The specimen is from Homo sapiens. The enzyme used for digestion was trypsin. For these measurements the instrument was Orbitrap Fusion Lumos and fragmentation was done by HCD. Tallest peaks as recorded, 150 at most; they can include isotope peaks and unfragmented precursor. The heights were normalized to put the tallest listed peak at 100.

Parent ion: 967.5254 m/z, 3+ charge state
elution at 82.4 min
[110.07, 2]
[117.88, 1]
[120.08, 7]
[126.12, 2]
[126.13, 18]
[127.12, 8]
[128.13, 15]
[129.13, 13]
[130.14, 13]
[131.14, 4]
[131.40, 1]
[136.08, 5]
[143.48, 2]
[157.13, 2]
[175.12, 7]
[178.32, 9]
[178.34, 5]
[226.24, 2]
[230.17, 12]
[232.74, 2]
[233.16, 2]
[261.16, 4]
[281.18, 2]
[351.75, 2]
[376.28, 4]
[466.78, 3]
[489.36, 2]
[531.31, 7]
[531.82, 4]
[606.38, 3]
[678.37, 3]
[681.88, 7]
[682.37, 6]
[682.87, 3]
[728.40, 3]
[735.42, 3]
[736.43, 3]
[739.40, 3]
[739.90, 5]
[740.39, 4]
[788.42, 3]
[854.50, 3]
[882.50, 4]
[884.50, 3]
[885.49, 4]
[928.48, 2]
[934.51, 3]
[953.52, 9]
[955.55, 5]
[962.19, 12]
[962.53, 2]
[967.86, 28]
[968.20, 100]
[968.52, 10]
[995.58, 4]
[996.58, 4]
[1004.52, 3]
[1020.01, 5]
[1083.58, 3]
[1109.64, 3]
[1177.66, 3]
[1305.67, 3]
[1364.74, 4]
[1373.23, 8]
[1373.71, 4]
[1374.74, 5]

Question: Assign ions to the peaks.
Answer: 120.08 is Imm-F | 126.12 is reporter ion | 126.13 is reporter ion | 127.12 is reporter ion | 128.13 is reporter ion | 129.13 is reporter ion | 130.14 is reporter ion | 131.14 is reporter ion | 175.12 is y1 | 230.17 is whole tag | 351.75 is y4 2+ | 466.78 is y6 2+ | 531.31 is y7 2+ | 606.38 is b3 | 681.88 is y10 2+ | 735.42 is b4 | 739.40 is y11 2+ | 739.90 is y11 2+ M+1 | 854.50 is a5 | 882.50 is b5 | 995.58 is b6 | 996.58 is b6 M+1 | 1083.58 is y17 2+ | 1177.66 is b8-H2O

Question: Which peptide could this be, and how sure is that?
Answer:
1. TFK(tmt)EFLLSLDDSVDETEAVK(tmt)R, probability 0.99

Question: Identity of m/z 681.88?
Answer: Peak at m/z 681.88, assigned y10 2+: the last 10 residues (SVDETEAVKR), charge 2+.

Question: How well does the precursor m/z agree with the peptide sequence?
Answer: The calculated m/z equals 967.5268; accordingly, the error equals -1.4 ppm.